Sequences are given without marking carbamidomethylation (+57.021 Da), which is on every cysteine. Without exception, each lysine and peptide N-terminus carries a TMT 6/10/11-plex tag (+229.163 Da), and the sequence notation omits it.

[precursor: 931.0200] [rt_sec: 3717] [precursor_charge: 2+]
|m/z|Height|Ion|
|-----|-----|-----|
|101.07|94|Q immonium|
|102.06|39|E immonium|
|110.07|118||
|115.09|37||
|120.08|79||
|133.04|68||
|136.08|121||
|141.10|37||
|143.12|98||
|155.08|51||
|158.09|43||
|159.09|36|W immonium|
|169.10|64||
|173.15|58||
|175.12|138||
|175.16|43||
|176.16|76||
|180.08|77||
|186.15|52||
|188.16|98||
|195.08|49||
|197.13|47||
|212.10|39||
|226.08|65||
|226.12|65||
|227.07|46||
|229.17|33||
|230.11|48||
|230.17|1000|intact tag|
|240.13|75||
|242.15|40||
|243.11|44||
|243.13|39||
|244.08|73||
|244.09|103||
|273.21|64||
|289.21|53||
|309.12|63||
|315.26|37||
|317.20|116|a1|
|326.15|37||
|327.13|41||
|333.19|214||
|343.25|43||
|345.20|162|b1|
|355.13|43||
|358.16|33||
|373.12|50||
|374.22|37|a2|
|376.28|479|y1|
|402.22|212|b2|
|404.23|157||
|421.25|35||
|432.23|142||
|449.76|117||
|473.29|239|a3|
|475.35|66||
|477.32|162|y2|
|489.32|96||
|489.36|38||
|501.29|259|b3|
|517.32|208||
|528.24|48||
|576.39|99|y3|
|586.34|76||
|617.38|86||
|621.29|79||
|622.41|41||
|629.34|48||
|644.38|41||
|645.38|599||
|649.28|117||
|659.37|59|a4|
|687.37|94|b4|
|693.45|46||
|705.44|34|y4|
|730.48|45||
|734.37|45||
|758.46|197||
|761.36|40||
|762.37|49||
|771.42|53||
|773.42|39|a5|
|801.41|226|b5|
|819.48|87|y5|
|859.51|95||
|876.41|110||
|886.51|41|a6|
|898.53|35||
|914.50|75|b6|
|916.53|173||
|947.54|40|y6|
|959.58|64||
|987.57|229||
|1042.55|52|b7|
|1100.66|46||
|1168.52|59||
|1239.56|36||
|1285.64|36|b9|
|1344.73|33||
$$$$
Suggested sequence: DGVWNLQNEVTK [99%]
Mods: only the fixed ones
Molecular formula: C77[13C]8H135N19[15N]2O25
Precursor mass error: +5.8 ppm
Backbone bonds with an ion: 11 of 11
Source protein: Pre-mRNA-processing-splicing factor 8 (Prpf8, Q99PV0)
Order not fixed by the main ion series: none

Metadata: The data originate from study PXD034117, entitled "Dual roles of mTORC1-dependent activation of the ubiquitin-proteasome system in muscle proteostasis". The sample is from Mus musculus. Experimental condition: material: skeletal muscle. The protein sample was treated with trypsin for digestion. The instrument was Q Exactive HF.